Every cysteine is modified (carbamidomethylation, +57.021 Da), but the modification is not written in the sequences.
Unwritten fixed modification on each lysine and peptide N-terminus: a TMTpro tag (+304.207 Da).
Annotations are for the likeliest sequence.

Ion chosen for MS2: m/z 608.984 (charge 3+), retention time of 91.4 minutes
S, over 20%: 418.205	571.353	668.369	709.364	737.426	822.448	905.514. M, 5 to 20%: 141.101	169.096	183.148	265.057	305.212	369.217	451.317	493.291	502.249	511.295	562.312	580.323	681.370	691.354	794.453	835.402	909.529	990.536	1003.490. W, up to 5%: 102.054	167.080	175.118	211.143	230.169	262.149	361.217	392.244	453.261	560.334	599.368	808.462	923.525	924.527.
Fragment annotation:
709.364	b4
905.514	y9-H3PO4
737.426	y7-H3PO4
822.448	b5
418.205	y7++
571.353	y5
668.369	y13-H3PO4++
681.370	a4
580.323	b3
141.101	internal-PA-CO
562.312	b3-H2O
169.096	internal-PA
1003.490	y9
835.402	y7
369.217	y7-H3PO4++
502.249	y9++
493.291	b2
990.536	b7
265.057	internal-PS[+79.9663]
691.354	b4-H2O
794.453	a5
183.148	internal-IP-CO
305.212	cleaved tag
262.149	y2
392.244	b1
361.217	y3
102.054	imm E
453.261	y9-H3PO4++
175.118	y1
808.462	y8-H3PO4
211.143	internal-IP
Candidate sequences: {"STSEIPAPS[+79.9663]PIVSR": "high"}
PTMs: phosphorylation on S9
Chemical formula: C70[13C]7H131N18[15N]2O28P
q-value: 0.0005
Measured neutral mass: 1823.930 Da
Termini: one end was not made by the enzyme
Order not shown by the fragments: P6-A7, P8-S9, P10-I11

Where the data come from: Phosphoproteomics runs (pSer/pThr/pTyr) of TMT-labelled multiplexed samples, acquired in several TMT batches, each fractionated before LC-MS. Experimental condition: fraction: 6. The digestion used trypsin. For these spectra the fragmentation method was HCD.